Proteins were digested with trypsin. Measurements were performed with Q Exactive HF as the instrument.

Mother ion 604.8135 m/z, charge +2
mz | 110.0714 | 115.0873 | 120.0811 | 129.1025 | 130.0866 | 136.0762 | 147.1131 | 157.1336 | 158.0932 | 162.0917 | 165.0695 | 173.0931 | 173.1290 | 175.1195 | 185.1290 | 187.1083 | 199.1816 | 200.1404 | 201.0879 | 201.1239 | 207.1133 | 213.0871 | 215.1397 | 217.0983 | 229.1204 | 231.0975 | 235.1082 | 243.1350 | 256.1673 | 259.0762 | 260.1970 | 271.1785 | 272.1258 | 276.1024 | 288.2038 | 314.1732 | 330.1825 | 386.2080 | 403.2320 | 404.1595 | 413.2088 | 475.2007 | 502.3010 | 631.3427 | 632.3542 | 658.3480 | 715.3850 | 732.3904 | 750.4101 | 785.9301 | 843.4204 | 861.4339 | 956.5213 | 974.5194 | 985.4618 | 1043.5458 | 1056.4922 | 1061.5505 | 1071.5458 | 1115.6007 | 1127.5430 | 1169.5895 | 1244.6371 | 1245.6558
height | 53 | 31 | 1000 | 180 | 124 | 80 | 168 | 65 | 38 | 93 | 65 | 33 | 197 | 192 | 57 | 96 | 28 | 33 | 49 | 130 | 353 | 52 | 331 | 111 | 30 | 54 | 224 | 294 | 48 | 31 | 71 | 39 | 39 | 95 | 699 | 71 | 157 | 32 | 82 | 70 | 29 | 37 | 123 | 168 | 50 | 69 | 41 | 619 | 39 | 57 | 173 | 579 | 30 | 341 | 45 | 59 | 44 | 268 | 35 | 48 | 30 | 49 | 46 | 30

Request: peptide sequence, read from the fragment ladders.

Taking the precursor at m/z 604.8135 with its charge of 2+, we get a neutral mass of 1207.612 Da.

The y-ion series, read from the C-terminus, with a start of 19.018 (water plus a proton):
y1 175.1195: +156.1017 = R
y2 288.2038: +113.0843 = L/I
y3 403.2320: +115.0282 = D
y4 502.3010: +99.0690 = V
y5 631.3427: +129.0417 = E
y6 732.3904: +101.0477 = T
y7 861.4339: +129.0435 = E
y8 974.5194: +113.0855 = L/I
y9 1061.5505: +87.0311 = S
Remaining mass between the last y ion and MH+: 147.07 = F

The match is FSLETEVDLR (calculated mass 1207.608 Da). These steps cannot tell L from I.

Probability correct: 99%
Fragment matches: F immonium at 120.08, y1-NH3 at 158.09, internal SL-CO at 173.13, y1 at 175.12, internal SL at 201.12, a2 at 207.11, internal ET-H2O at 213.09, internal LE-CO at 215.14, b2-H2O at 217.10, internal EV at 229.12, internal ET at 231.10, b2 at 235.11, internal LE at 243.14, y2-NH3 at 271.18, y2 at 288.20, b3-H2O at 330.18, y3-NH3 at 386.21, y3 at 403.23, y4 at 502.30, y5 at 631.34, y6 at 732.39, y7-H2O at 843.42, y7 at 861.43, y8 at 974.52, y9-H2O at 1043.55, y9 at 1061.55